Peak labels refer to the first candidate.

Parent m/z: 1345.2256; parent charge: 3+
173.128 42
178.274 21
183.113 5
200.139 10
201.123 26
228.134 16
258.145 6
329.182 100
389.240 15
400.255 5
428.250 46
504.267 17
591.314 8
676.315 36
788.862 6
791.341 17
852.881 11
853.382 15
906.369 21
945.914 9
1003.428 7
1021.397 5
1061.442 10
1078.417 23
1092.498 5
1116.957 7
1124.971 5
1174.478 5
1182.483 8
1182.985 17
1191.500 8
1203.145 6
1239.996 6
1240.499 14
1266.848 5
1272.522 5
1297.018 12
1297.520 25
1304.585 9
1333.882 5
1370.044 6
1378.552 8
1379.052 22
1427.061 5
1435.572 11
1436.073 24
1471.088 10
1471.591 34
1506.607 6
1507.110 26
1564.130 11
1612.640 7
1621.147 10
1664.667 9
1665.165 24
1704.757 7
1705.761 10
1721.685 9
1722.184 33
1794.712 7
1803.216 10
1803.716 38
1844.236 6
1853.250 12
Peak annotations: {"y3": 389.24, "y4": 504.27, "y6": 676.32, "y7": 791.34, "y8": 906.37, "y9": 1021.40, "y10": 1078.42, "y11": 1191.50, "y12": 1304.59, "y15": 1704.76, "y15++": 852.88, "y17++": 945.91, "y18++": 1003.43, "y20++": 1124.97, "y21++": 1182.48, "y22++": 1240.00, "y23++": 1297.02, "y24++": 1378.55, "y25++": 1435.57, "y26++": 1471.09, "y27++": 1506.61, "y29++": 1621.15, "y30++": 1664.67, "y31++": 1721.69, "y32++": 1803.22, "b2": 201.12, "b3": 329.18, "b4": 428.25, "b5": 591.31, "b10": 1092.50, "y2-H2O": 258.15, "y11-NH3": 1174.48, "y24-NH3++": 1370.04, "y25-NH3++": 1427.06, "y32-NH3++": 1794.71, "y33-NH3++": 1844.24, "b2-H2O": 183.11, "a2": 173.13, "a4": 400.26, "int. QV-CO": 200.14, "int. QV": 228.13, "y15++ isotope": 853.38, "y21++ isotope": 1182.99, "y22++ isotope": 1240.50, "y23++ isotope": 1297.52, "y24++ isotope": 1379.05, "y25++ isotope": 1436.07, "y26++ isotope": 1471.59, "y27++ isotope": 1507.11, "y30++ isotope": 1665.17, "y15 isotope": 1705.76, "y31++ isotope": 1722.18, "y32++ isotope": 1803.72}
Top candidate: SIQVYNSN(+0.98)NAANYNDDQDDADERDLLGDDDGDDLEK isolated at M+1, 0.55; SIQVYN(+0.98)SNNAAN(+0.98)YNDDQDDADERDLLGDDDGDDLEK, 0.15; SIQVYN(+0.98)SNNAANYN(+0.98)DDQDDADERDLLGDDDGDDLEK, 0.05; other, 0.25
Measured neutral mass: 4032.655 Da (M+1 peak)

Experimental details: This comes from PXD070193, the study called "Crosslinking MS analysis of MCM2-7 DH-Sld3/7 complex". The sample under study is from Saccharomyces cerevisiae. Sample details: run type: fraction series; material: purified MCM2-7 double hexamer-Sld3/Sld7 protein complex; treatment: BS3 crosslinking; dose: 5 mM BS3; extract: tryptic peptides, size exclusion enriched crosslinked peptides; fraction: SEC fraction 6. Cleavage enzyme: trypsin. Acquired on Orbitrap Fusion Lumos.